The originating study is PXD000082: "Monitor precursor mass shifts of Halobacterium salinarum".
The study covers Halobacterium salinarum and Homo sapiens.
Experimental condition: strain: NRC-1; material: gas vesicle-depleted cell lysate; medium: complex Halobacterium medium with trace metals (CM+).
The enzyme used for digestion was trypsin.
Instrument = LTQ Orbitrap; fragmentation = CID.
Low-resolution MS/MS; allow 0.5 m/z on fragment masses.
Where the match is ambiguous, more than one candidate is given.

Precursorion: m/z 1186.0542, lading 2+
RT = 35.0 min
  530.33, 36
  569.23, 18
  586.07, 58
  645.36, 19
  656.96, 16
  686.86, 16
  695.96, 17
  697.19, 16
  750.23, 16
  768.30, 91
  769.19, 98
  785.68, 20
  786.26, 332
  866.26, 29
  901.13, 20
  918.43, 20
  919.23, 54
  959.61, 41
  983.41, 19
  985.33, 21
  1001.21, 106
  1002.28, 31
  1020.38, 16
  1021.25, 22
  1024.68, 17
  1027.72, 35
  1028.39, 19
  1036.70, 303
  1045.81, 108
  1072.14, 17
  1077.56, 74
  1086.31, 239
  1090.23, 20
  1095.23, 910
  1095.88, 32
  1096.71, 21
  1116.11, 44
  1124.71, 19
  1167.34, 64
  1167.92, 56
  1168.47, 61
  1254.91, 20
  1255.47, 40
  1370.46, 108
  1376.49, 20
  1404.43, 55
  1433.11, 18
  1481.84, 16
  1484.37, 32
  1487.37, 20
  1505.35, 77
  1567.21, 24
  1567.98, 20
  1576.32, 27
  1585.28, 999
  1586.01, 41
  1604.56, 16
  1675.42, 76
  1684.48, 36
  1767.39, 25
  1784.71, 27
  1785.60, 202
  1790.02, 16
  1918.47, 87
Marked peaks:
866.26 y9
1255.47 y12
1370.46 y13
1484.37 y14
1585.28 y15
1684.48 y16
1785.60 y17
586.07 b6
786.26 b8
1001.21 b10
1116.11 b11
1376.49 b13
1505.35 b14
1576.32 b15
1675.42 b16
1918.47 b19
768.30 b8-18
769.19 b8-17
1002.28 b10 isotope
Suggested sequence: VSDANVTVTNDPYEAVDGATAVY (confident, 99%)
Molecular formula: C102H155N25O40
Precursor error: +3.2 ppm
Explained intensity: 48%
Bonds covered: 11 of 22
Protein match: Ornithine carbamoyltransferase, catabolic (arcB, Q48296)
Position in protein: 189-211
Taxon: Halobacterium salinarum
Observed mass: 2370.094 Da
Peptide ends: one end was not made by the enzyme